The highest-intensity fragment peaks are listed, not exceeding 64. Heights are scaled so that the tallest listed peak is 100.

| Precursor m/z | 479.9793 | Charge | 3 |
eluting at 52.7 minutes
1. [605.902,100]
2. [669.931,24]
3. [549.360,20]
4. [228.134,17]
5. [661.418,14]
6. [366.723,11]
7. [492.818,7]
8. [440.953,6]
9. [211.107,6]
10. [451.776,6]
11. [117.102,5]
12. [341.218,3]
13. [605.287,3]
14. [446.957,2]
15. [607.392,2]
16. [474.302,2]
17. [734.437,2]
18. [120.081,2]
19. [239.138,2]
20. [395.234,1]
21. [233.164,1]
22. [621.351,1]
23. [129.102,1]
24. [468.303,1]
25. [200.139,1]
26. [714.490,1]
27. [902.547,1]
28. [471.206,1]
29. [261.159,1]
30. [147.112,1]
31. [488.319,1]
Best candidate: VQLLNLLVTRLR 90%
PTMs: none | Matched intensity: 79% | Residues the ladder does not order: N5-R12
Peak assignments:
mz,ion
492.818,y8++
549.360,y9++ +L
605.902,y10++ +L
669.931,y11++ +Q
446.957,y11+++
228.134,b2 +VQ
341.218,b3 +L
661.418,y11-NH3++
211.107,b2-NH3
200.139,a2
474.302,parent-NH3+++

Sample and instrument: Conditions of this sample: run type: standard. These are HCD spectra. Material: synthetic peptides.